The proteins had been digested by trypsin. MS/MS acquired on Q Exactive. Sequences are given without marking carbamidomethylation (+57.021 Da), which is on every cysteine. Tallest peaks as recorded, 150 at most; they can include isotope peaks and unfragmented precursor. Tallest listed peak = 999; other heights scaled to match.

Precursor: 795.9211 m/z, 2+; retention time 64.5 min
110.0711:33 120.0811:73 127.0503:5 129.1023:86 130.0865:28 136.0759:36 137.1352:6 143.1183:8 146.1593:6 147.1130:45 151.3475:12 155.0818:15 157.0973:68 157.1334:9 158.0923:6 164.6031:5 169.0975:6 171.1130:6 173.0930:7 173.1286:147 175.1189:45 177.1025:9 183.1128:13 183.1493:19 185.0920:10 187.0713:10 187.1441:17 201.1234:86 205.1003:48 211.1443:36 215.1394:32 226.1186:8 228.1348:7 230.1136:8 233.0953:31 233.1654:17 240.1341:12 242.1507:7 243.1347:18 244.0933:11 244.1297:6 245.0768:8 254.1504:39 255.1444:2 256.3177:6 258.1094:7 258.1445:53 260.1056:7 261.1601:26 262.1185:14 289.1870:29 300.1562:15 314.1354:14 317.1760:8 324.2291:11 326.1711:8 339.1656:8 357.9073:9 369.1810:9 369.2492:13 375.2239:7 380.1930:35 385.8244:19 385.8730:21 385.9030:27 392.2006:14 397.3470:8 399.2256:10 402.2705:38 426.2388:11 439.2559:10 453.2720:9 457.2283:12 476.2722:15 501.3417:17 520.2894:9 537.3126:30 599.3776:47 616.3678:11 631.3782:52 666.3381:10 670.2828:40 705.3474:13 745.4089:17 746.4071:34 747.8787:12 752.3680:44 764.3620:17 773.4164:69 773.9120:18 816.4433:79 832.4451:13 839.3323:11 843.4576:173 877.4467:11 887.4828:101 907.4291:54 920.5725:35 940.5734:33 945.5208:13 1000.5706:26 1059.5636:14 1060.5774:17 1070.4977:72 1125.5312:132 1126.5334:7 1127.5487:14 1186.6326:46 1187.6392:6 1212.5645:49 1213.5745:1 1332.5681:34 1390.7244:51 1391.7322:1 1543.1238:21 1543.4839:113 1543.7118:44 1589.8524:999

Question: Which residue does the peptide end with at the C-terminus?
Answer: That is lysine (K).

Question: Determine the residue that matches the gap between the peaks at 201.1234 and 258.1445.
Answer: The step is 57.0211; glycine (G) has residue mass 57.0215 and matches it.

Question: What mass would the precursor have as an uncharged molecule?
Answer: (m/z − 1.00728) × 2 = 1589.828 Da.

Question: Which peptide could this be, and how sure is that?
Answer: TVGFGELAAEDVLAAK
Certainty: almost certain

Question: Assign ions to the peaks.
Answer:
120.08 → immonium F
129.10 → y1-H2O+
130.09 → y1-NH3+
147.11 → y1+
173.13 → a2+
183.11 → b2-H2O+
201.12 → b2+
240.13 → b3-H2O+
258.14 → b3+
262.12 → GFG internal
289.19 → y3+
300.16 → GEL internal
399.23 → DVLA internal
402.27 → y4+
457.23 → EDVL internal
501.34 → y5+
616.37 → y6+
745.41 → y7+
816.44 → y8+
887.48 → y9+
1000.57 → y10+
1186.63 → y12+
1187.64 → y12+ M+1
1390.72 → y14+
1391.73 → y14+ M+1

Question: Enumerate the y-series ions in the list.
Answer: y1, y3, y4, y5, y6, y7, y8, y9, y10, y12 and y14.

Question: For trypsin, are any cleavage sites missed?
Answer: Missed sites: 0.

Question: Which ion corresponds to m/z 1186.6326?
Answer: m/z 1186.6326 is assigned as y12+, that is, the last 12 residues (GELAAEDVLAAK), charge 1+.